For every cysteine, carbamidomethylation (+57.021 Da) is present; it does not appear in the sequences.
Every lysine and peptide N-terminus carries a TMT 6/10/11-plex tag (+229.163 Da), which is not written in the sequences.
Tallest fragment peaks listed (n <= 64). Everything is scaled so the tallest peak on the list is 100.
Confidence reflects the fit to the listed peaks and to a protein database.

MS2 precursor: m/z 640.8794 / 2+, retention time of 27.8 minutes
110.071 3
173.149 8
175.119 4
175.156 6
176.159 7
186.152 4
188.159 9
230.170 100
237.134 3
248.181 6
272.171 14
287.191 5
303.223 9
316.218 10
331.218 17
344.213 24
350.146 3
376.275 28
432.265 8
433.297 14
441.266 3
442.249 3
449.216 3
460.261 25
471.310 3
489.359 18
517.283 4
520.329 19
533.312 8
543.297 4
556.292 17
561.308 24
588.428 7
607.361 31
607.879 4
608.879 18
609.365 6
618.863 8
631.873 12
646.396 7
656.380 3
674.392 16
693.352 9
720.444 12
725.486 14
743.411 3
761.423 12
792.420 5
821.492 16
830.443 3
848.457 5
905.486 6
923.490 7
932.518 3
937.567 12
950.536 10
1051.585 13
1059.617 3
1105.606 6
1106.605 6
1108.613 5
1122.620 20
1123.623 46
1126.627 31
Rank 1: TETLSSGK 0.99
Modifications: only the fixed ones; Formula: C49[13C]8H99N11[15N]2O19; Error: +4.2 ppm; Intensity explained: 51%; Measured neutral mass: 1279.744 Da; Residues the ladder does not order: none
Interpreted peaks:
230.170  intact tag
607.361  y4
376.275  y1
460.261  b2
561.308  b3
520.329  y3
331.218  b1
674.392  b4
821.492  y6
433.297  y2
631.873  precursor-18^2+
761.423  b5
720.444  y5
950.536  y7
303.223  a1
432.265  a2
533.312  a3
646.396  a4
905.486  b7
848.457  b6
543.297  b3-18
743.411  b5-18
656.380  b4-18
932.518  y7-18
830.443  b6-18
442.249  b2-18
Apparently also in the isolation window: NPDHVLK/2 at m/z 640.89, with b2 441.266, y2 489.359, b3 556.292, y3 588.428, b4 693.352, y4 725.486, b5 792.420, y6 937.567

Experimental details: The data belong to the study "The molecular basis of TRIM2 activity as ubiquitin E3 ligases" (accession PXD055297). The study's record names Homo sapiens and Mus musculus. Sample details: method: TMT isobaric labelling, high pH reversed-phase fractionation, nanoLC-MS/MS DDA; fraction: fraction 11. Protease: trypsin. Fragmentation type: HCD.